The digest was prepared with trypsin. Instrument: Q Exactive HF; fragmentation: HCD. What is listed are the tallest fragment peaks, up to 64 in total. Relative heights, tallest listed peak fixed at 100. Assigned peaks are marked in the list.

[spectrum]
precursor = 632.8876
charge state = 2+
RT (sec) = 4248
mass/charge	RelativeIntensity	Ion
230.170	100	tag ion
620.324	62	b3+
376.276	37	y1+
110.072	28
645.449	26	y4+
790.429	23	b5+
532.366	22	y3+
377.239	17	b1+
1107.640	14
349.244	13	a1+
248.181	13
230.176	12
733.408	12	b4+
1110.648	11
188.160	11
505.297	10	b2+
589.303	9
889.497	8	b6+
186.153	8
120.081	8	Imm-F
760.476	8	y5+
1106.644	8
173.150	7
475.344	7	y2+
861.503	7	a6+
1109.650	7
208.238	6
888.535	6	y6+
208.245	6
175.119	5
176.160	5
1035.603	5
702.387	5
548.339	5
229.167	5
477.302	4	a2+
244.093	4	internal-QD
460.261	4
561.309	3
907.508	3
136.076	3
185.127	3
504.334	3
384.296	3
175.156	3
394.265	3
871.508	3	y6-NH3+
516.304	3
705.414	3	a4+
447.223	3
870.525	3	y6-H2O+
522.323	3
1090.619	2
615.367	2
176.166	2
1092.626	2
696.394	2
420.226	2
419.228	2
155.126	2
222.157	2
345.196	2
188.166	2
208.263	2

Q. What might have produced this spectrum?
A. (+229.16)-FQDLGVK(+229.16) (prob. 99%)

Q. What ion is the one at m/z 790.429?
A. Identity of m/z 790.429: b5+ - the first 5 residues (FQDLG), charge 1+.